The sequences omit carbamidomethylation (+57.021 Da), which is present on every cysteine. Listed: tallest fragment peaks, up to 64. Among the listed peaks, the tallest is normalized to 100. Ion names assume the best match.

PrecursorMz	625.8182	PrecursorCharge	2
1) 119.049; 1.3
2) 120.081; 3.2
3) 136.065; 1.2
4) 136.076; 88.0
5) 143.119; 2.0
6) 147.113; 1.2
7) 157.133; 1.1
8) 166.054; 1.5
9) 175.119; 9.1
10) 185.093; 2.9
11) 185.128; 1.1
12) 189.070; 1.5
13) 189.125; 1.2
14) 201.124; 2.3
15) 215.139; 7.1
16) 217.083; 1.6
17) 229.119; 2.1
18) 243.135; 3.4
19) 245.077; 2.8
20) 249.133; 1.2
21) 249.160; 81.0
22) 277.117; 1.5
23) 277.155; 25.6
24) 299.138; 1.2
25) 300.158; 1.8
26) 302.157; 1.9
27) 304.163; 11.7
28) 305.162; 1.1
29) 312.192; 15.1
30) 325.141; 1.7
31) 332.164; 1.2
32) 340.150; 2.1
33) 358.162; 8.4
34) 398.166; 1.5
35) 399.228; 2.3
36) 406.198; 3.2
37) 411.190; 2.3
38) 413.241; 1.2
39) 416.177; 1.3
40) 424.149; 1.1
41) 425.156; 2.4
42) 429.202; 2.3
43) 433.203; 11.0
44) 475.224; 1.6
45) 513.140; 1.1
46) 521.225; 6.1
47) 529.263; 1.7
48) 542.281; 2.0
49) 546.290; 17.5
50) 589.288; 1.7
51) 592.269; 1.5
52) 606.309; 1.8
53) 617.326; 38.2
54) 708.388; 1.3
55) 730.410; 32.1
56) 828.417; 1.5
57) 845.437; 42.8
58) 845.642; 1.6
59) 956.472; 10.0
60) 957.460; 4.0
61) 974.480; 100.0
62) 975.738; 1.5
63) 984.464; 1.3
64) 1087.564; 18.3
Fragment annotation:
175.119  y1
304.163  y2
433.203  y3
546.290  y4
617.326  y5
730.410  y6
845.437  y7
974.480  y8
1087.564  y9
277.155  b2
406.198  b3
521.225  b4
416.177  y3-NH3
529.263  y4-NH3
300.158  y5-H2O^2
828.417  y7-NH3
956.472  y8-H2O
957.460  y8-NH3
249.160  a2
157.133  int LA-CO
185.128  int LA
201.124  int DL-CO
215.139  int LE-CO
217.083  int ED-CO
229.119  int DL
243.135  int LE
245.077  int ED
340.150  int LED-H2O
358.162  int LED
413.241  int DLAI
429.202  int EDLA
136.076  immonium Y
Rank 1: YLEDLAIEER (99%)
Formula: C55H87N13O20; Precursor error: +2.2 ppm; Intensity explained: 89%; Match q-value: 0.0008; Precursor neutral mass: 1249.622 Da; Residues whose order the peaks leave open: none

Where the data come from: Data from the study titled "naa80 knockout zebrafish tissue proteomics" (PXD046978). The sample originates from Danio rerio. Conditions of this sample: material: gut; genotype: wild type. Cleaved with trypsin. These are HCD spectra acquired on Orbitrap Exploris 480.